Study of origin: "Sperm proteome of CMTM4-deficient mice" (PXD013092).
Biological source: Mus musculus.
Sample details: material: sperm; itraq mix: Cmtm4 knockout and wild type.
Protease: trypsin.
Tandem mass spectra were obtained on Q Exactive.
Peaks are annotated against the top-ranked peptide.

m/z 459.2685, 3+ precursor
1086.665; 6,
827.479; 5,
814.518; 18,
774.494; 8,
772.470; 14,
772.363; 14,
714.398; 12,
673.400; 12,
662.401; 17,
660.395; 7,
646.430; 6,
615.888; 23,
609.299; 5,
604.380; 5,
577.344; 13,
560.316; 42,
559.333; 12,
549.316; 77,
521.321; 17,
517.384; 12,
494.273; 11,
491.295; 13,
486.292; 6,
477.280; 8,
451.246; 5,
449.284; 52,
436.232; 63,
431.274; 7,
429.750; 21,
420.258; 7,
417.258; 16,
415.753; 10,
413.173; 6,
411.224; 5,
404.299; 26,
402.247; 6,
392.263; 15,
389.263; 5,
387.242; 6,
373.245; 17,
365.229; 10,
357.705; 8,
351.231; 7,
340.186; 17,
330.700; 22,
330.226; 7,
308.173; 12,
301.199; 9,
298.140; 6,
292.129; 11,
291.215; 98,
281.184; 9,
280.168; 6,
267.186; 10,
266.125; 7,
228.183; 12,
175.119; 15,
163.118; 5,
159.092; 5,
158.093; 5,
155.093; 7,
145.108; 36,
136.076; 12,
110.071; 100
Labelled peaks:
H immonium 110.071
Y immonium 136.076
tag ion 145.108
internal HQ 266.125
y4-H2O++ 280.168
y1+ 291.215
b1+ 308.173
y5++ 357.705
y2+ 392.263
y3-H2O+ 431.274
b2+ 436.232
y3+ 449.284
a3+ 521.321
b3+ 549.316
y4-H2O+ 559.333
y4-NH3+ 560.316
y4+ 577.344
b4+ 662.401
y5+ 714.398
y6+ 827.479
Candidates:
1) [iTRAQ4plex]-YQLIHQGTK[iTRAQ4plex] [near certain]
PTMs: an iTRAQ 4-plex tag on the N-terminus and an iTRAQ 4-plex tag on K9
Elemental formula: C57[13C]6H102N16[15N]2O16
Theoretical neutral mass: 1374.7863 Da
Bond coverage: 8 of 8
Protein: Glucose-6-phosphate isomerase (Gpi, P06745)
Position in protein: 392-400
Cleavage: one end was not made by the enzyme
Order taken from the database: none